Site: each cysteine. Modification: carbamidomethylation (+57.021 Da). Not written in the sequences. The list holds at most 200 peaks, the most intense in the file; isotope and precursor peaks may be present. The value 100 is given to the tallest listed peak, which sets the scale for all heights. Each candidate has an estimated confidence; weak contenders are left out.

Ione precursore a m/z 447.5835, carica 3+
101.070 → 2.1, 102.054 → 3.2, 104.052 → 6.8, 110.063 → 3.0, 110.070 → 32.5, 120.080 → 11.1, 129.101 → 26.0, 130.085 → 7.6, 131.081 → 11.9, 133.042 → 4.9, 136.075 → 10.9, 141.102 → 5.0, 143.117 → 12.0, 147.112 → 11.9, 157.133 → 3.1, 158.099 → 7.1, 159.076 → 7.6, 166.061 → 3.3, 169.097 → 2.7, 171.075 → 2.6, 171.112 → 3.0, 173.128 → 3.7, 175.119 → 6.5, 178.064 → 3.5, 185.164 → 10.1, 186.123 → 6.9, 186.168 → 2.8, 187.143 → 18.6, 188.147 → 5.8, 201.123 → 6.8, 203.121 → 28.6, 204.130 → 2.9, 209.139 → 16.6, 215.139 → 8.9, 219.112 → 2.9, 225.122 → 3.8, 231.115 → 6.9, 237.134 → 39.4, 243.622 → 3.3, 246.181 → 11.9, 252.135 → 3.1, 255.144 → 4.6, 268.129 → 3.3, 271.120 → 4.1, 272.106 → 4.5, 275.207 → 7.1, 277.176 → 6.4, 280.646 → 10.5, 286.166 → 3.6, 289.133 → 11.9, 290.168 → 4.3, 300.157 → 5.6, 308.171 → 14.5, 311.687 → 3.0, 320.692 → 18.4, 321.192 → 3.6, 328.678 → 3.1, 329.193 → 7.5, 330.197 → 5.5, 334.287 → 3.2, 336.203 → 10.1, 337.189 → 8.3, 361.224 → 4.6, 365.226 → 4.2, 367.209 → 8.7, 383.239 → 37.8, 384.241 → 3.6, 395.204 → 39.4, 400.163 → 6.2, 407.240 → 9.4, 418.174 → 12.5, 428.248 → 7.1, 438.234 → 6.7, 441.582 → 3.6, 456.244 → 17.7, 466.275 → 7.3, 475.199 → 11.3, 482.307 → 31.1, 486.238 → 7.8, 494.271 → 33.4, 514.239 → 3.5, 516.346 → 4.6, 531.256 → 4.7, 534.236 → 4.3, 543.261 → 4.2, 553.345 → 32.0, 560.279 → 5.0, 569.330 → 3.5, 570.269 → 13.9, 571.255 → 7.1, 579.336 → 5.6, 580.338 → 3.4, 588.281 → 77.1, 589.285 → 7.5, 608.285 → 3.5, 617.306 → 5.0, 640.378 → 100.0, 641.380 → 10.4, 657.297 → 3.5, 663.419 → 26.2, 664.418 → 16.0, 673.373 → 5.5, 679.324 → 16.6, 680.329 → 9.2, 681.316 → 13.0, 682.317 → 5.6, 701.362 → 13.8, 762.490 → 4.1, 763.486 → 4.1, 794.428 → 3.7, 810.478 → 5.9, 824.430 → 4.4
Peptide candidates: {"CKELGISAVHVK": "99%"}
Modified residues: only the fixed ones | Matched intensity: 60% | Backbone bonds with an ion: 10 of 11 | Protein: Ribosomal protein RPS14 (RPS14, A0A125YXW1) | Residues: 90-101 | Protein's organism: Toxoplasma gondii | Order taken from the database: C1-K2
Explained peaks: E immonium at 102.05; H immonium at 110.07; y1-H2O at 129.10; y1-NH3 at 130.09; int SA-CO at 131.08; a1 at 133.04; int LG-CO at 143.12; y1 at 147.11; int SA at 159.08; int LG at 171.11; int IS-CO at 173.13; int IS at 201.12; int VH-CO at 209.14; int VH at 237.13; y2 at 246.18; b2-H2O at 271.12; b2-NH3 at 272.11; y5++ at 277.18; b2 at 289.13; int ELG at 300.16; int AVH at 308.17; y6-H2O++ at 311.69; y6++ at 320.69; y6++ M+1 at 321.19; int VHV at 336.20; y3-H2O at 365.23; y3 at 383.24; y3 M+1 at 384.24; int SAVH at 395.20; b3-H2O at 400.16; int AVHV at 407.24; b3 at 418.17; int KELG at 428.25; p-H2O+++ at 441.58; y4 at 482.31; b4 at 531.26; y5 at 553.35; b5-H2O at 570.27; b5-NH3 at 571.26; b5 at 588.28; b5 M+1 at 589.29; y6 at 640.38; y6 M+1 at 641.38; a6 at 673.37; b6 at 701.36; y8 at 810.48

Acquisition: The sample under study is from Toxoplasma gondii ME49. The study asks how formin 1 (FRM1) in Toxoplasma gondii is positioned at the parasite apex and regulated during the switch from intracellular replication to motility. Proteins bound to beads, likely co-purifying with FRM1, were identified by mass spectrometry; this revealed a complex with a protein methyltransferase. Recorded for this sample: strain: ME49; extract: in-gel tryptic digest. Protein cleavage by trypsin. The peptides were measured on Orbitrap Eclipse.